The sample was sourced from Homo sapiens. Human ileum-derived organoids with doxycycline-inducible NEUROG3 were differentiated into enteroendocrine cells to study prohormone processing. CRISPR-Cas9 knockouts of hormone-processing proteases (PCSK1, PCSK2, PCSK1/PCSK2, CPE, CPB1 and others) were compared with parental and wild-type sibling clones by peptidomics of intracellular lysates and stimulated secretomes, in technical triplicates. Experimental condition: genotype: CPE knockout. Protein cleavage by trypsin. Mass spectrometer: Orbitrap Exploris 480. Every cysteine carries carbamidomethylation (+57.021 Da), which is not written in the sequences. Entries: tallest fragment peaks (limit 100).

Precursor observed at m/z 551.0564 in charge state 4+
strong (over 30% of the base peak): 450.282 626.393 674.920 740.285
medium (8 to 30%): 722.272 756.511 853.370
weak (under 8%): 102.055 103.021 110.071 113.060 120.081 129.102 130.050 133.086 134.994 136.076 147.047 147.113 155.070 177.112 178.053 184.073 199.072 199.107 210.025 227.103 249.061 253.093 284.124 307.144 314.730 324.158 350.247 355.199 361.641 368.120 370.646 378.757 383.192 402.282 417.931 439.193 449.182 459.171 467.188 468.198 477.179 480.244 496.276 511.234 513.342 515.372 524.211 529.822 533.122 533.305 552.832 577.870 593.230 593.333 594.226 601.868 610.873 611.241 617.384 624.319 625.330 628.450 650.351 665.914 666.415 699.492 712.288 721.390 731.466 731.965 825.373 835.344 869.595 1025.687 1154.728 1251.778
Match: DHDVGSELPPEGVLGALLRVK (0.99)
Mods: none
Molecular formula: C97H161N27O31
Calculated mass: 2200.1852 Da
Error: +5.1 ppm
Protein: ProSAAS (PCSK1N, Q9UHG2)
Position in protein: 223-243
Species: Homo sapiens
Residues the ladder does not order: D1-H2, G12-V13, R19-V20
Peak assignments: y13^2 at 674.920 | y13^3 at 450.282 | b7 at 740.285 | y12^2 at 626.393 | b8 at 853.370 | b7-H2O at 722.272 | y7 at 756.511 | y8 at 869.595 | b4 at 467.188 | b5 at 524.211 | b3 at 368.120 | b6-H2O at 593.230 | b6 at 611.241 | immonium E at 102.055 | y4 at 515.372 | b2 at 253.093 | int(PPEGV) at 480.244 | b7-H2O^2 at 361.641 | y5 at 628.450 | a8 at 825.373 | int(PEGV) at 383.192 | a7 at 712.288 | y10 at 1025.687 | y14^2 isotope at 731.965 | y12^3 at 417.931 | y14^2 at 731.466 | y5^2 at 314.730 | y1-H2O at 129.102 | y12 at 1251.778 | int(PE) at 227.103 | y11^2 at 577.870 | y6 at 699.492 | int(PEG) at 284.124 | y1 at 147.113 | int(PPEGVL) at 593.333 | b7^2 at 370.646 | y7^2 at 378.757 | y3 at 402.282 | immonium H at 110.071 | y12-H2O^2 at 617.384 | y11 at 1154.728 | int(PEGVL) at 496.276 | y6^2 at 350.247 | y10^2 at 513.342 | int(PE-CO) at 199.107 | b4-H2O at 449.182 | y13-H2O^2 at 665.914 | a4 at 439.193 | int(PPE) at 324.158